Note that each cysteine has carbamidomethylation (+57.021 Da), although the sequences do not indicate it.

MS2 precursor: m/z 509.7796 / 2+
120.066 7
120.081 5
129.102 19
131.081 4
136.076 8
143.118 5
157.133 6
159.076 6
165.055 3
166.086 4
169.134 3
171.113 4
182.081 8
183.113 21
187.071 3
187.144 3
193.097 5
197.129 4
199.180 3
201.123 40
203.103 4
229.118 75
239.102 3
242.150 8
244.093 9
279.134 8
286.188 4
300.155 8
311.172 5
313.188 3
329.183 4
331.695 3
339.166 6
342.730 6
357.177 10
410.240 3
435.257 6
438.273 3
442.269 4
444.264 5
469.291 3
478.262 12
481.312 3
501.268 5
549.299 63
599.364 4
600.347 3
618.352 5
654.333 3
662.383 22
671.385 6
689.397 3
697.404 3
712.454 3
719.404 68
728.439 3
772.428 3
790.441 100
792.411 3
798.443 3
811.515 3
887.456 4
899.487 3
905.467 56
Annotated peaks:
y1 +T: 120.066
y4 +RTT: 478.262
y5 +A: 549.299
y6 +L: 662.383
y6^2: 331.695
y7 +G: 719.404
y8 +A: 790.441
y9 +D: 905.467
b2 +LD: 229.118
b3 +A: 300.155
b4 +G: 357.177
b7 +LAR: 697.404
b8 +T: 798.443
b9 +T: 899.487
y2-18: 203.103
y8-18: 772.428
y9-18: 887.456
b4-18: 339.166
a2: 201.123
a4: 329.183
prec-17^2: 501.268
int. GL-28: 143.118
int. DA-28: 159.076
int. GL: 171.113
int. DA: 187.071
int. AGL: 242.150
int. DAG: 244.093
int. AGLA: 313.188
First choice: LDAGLARTTT (99%)
Modifications: none
Calculated mass: 1017.5455 Da
Precursor mass error: -0.8 ppm
Intensity explained: 74%
Cleavages seen: 9 of 9
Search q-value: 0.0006
Protein match: Large ribosomal subunit protein uL18 (RPL5, P46777)
Order taken from the database: none

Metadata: This sample is of Homo sapiens origin. Conditions of this sample: strain: HEK 293T; extract: chymotrypsin digest. Digestion enzyme: chymotrypsin. The peptide ions were fragmented by HCD; the mass spectrometer was Q Exactive.